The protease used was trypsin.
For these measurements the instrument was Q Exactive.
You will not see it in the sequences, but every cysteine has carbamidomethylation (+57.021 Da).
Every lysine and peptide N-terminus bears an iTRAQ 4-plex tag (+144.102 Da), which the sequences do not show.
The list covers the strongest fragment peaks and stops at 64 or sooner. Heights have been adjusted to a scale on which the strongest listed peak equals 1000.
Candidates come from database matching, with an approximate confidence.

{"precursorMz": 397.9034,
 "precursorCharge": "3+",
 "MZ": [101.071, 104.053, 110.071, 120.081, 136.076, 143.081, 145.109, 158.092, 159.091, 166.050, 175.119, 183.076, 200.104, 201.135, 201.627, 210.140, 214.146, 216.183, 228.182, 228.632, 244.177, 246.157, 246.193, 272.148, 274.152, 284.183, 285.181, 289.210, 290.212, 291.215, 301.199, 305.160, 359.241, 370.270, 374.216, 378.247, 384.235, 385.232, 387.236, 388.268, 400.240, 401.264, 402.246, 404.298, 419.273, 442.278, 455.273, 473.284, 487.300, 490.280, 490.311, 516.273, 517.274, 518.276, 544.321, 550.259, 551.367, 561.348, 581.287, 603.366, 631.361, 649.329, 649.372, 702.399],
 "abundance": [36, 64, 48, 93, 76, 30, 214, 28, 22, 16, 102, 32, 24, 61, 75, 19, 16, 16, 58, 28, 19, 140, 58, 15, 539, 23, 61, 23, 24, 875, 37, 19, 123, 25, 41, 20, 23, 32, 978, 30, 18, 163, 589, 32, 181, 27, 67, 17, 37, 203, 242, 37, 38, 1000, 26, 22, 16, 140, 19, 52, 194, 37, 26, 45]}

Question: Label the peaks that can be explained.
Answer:
291.22  y1 +K
419.27  y2 +Q
210.14  y2(2+)
490.31  y3 +A
561.35  y4 +A
274.15  b1 +E
387.24  b2 +I
518.28  b3 +M
631.36  b4 +I
702.40  b5 +A
401.26  y2-H2O
402.25  y2-NH3
201.63  y2-NH3(2+)
473.28  y3-NH3
544.32  y4-NH3
246.16  a1
359.24  a2
490.28  a3
603.37  a4
143.08  internal AA
200.10  internal AQ
101.07  imm. Q
104.05  imm. M
145.11  intact tag

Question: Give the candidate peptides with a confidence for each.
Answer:
* EIMIAAQK - almost certain

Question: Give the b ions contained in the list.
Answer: b1, b2, b3, b4 and b5.

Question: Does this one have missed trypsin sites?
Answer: Missed sites: 0.

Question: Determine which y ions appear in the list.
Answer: y1, y2, y3 and y4.

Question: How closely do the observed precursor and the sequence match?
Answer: Using the theoretical m/z of 397.9052, one obtains an error of -4.4 ppm.